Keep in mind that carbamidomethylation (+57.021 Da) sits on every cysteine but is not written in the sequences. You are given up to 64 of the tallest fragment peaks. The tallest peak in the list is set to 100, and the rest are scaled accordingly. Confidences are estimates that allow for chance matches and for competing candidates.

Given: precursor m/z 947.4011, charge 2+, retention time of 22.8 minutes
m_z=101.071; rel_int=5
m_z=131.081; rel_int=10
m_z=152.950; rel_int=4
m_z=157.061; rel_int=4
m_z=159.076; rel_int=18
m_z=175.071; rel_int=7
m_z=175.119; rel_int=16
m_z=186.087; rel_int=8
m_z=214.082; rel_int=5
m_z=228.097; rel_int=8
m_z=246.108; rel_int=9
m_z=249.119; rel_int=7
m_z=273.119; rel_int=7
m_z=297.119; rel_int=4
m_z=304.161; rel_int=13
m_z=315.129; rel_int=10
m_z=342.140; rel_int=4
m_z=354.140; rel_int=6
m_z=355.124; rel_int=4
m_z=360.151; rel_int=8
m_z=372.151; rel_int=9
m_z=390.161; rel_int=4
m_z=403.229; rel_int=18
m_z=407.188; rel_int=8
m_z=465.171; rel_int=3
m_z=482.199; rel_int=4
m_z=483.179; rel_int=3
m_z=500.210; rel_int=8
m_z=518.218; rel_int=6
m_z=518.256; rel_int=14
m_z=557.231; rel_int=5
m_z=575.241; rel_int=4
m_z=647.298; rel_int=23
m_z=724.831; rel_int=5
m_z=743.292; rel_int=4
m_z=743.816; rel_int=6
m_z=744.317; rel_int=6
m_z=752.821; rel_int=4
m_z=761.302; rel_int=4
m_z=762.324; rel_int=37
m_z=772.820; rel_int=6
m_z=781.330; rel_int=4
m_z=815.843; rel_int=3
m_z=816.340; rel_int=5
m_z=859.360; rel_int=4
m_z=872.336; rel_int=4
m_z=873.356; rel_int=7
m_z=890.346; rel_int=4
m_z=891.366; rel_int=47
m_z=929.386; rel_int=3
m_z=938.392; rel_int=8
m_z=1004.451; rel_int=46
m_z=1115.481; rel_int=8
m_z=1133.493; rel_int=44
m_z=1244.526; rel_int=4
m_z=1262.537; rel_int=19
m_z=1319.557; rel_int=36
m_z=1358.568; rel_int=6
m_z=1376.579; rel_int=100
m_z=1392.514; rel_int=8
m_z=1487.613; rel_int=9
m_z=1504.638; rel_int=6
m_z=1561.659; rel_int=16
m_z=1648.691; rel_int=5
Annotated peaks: 175.119 -> y1 +R, 304.161 -> y2 +E, 403.229 -> y3 +V, 518.256 -> y4 +D, 647.298 -> y5 +E, 762.324 -> y6 +D, 891.366 -> y7 +E, 1004.451 -> y8 +L, 1133.493 -> y9 +E, 1262.537 -> y10 +E, 1319.557 -> y11 +G, 1376.579 -> y12 +G, 1504.638 -> y13 +Q, 752.821 -> y13^2, 1561.659 -> y14 +G, 781.330 -> y14^2, 1648.691 -> y15 +S, 159.076 -> b2 +SA, 246.108 -> b3 +S, 390.161 -> b5 +SG, 518.218 -> b6 +Q, 575.241 -> b7 +G, 761.302 -> b9 +GE, 890.346 -> b10 +E, 744.317 -> y6-18, 873.356 -> y7-18, 1115.481 -> y9-18, 1244.526 -> y10-18, 1358.568 -> y12-18, 1487.613 -> y13-17, 743.816 -> y13-18^2, 772.820 -> y14-17^2, 815.843 -> y15-18^2, 816.340 -> y15-17^2, 859.360 -> y16-18^2, 228.097 -> b3-18, 315.129 -> b4-18, 372.151 -> b5-18, 500.210 -> b6-18, 557.231 -> b7-18, 743.292 -> b9-18, 872.336 -> b10-18, 131.081 -> a2, 938.392 -> p-18^2, 157.061 -> int. SS-18, 175.071 -> int. SS, 186.087 -> int. GQ, 273.119 -> int. SGQ, 360.151 -> int. SSGQ, 101.071 -> Q immonium
Best candidate: SASSGQGGEELEDEDVER
ID confidence: 0.99
Could also be: none
Share of listed intensity explained: 91%; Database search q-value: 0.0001; Source protein: Serine/threonine/tyrosine-interacting-like protein 2 (STYXL2, Q5VZP5); Residues: 374-391; Taxon: Homo sapiens; Neutral mass: 1892.788 Da

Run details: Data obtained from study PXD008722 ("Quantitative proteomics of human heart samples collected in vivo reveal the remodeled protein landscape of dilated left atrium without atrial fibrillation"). The sample was prepared from Homo sapiens. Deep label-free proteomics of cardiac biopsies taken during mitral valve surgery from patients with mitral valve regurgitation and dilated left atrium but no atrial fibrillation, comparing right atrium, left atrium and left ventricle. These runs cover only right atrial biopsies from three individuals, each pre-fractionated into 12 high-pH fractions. Conditions of this sample: material: right atrium biopsy; clinical group: mitral valve regurgitation; fraction: 3. Proteins were cut into peptides with trypsin. The instrument was Q Exactive, and the fragmentation method was HCD.